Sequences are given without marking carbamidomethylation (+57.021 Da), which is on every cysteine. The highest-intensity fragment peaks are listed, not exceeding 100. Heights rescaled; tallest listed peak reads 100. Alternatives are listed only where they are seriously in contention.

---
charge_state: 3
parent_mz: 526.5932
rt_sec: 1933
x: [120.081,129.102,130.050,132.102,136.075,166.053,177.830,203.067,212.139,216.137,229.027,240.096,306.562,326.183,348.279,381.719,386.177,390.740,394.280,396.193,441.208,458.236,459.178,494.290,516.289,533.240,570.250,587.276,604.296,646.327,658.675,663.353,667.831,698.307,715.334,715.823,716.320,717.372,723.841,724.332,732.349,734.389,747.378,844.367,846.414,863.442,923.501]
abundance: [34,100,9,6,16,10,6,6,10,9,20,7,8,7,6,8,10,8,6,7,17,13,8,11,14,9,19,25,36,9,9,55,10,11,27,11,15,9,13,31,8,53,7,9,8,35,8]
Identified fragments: [(132.102, "y1 +L"), (516.289, "y4 +RNN"), (663.353, "y5 +F"), (734.389, "y6 +A"), (863.442, "y7 +E"), (216.137, "b2 +KS"), (458.236, "b4 +QN"), (587.276, "b5 +E"), (715.334, "b6 +Q"), (844.367, "b7 +E"), (723.841, "b12++"), (646.327, "y5-NH3"), (717.372, "y6-NH3"), (846.414, "y7-NH3"), (326.183, "b3-H2O"), (441.208, "b4-NH3"), (570.250, "b5-NH3"), (698.307, "b6-NH3"), (120.081, "immonium F")]
Best candidate: KSQNEQEAFRNNL (confidence 99%)
Mods: none
Precursor error: -1.0 ppm
Intensity explained: 48%
Bonds covered: 8 of 12
Source protein: Homer protein homolog 1 (HOMER1, Q86YM7)
Taxon: Homo sapiens

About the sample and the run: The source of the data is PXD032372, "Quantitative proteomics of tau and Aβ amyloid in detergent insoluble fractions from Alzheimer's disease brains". Biological source: Homo sapiens. Sample conditions: material: frontal cortex; clinical group: Alzheimer's disease. Digestion protease: Lys-N. How were the spectra acquired? On Orbitrap Eclipse, using HCD.